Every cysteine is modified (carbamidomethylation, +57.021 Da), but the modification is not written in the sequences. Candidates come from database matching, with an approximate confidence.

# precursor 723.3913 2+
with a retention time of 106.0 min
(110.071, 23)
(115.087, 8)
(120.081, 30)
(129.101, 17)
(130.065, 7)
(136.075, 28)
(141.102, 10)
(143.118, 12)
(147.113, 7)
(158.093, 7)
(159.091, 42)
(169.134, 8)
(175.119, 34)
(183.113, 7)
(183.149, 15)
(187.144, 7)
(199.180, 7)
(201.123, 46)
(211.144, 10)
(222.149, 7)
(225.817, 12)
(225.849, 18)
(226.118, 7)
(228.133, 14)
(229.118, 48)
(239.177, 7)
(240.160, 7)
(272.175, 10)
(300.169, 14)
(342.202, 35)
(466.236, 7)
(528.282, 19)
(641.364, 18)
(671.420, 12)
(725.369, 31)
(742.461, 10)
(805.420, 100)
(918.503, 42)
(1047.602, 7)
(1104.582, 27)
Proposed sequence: DLLWLPIEQYR
Assignment confidence: near certain
Alternatives: none in contention
Modifications: none
Molecular formula: C69H104N16O18
Matched intensity: 65%
Bonds covered: 6 of 10
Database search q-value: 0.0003
Protein's organism: Homo sapiens
Precursor neutral mass: 1444.768 Da
Fragment assignments: 136.075 immonium Y, 158.093 y1-NH3+, 159.091 immonium W, 175.119 y1+, 183.149 internal LP-CO, 201.123 a2+, 211.144 internal LP, 229.118 b2+, 272.175 internal LW-CO, 300.169 internal LW, 342.202 b3+, 466.236 y3+, 528.282 b4+, 641.364 b5+, 805.420 y6+, 918.503 y7+, 1104.582 y8+

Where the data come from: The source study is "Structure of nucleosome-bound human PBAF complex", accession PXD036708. This one is from Homo sapiens. Conditions of this sample: strain: Expi293F; material: purified recombinant PBAF complex bound to acetylated nucleosome; treatment: DSS cross-linking with ADP-BeF3. The proteins were cleaved with trypsin. Acquisition: HCD on Q Exactive.